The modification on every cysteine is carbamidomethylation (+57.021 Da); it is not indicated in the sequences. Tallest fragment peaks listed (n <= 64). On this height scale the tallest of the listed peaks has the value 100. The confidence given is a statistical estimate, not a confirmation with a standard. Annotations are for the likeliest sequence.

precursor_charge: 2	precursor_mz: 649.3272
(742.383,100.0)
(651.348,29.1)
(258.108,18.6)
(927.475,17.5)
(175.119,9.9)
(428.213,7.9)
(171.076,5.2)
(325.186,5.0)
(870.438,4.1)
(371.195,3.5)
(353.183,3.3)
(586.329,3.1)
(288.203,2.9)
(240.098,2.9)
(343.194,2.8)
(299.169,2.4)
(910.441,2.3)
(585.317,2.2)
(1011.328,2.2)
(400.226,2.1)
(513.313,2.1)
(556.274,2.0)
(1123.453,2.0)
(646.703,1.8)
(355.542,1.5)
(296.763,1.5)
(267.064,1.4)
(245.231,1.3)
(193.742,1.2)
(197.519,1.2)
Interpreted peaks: 171.076 b2 | 175.119 y1 | 240.098 b3-H2O | 258.108 b3 | 299.169 int LGQ | 353.183 b4-H2O | 371.195 b4 | 428.213 b5 | 556.274 b6 | 742.383 y7 | 870.438 y8 | 910.441 y9-NH3 | 927.475 y9
Best hit: [Delta:H(2)C(2)]-SGSLGQPSPSAQR
How sure: strong
Monoisotopic mass: 1296.6422 Da; Mass error: -1.8 ppm; Intensity explained: 74%; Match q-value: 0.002; Taxon: Homo sapiens; Precursor neutral mass: 1296.640 Da; Order not fixed by the main ion series: S1-G2, P7-Q12

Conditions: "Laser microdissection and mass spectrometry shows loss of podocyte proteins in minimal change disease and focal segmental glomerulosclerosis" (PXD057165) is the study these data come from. organism=Homo sapiens. Sample details: material: kidney glomeruli (laser-microdissected, FFPE biopsy); clinical group: primary focal segmental glomerulosclerosis. The enzyme used for digestion was trypsin. Instrument = Q Exactive.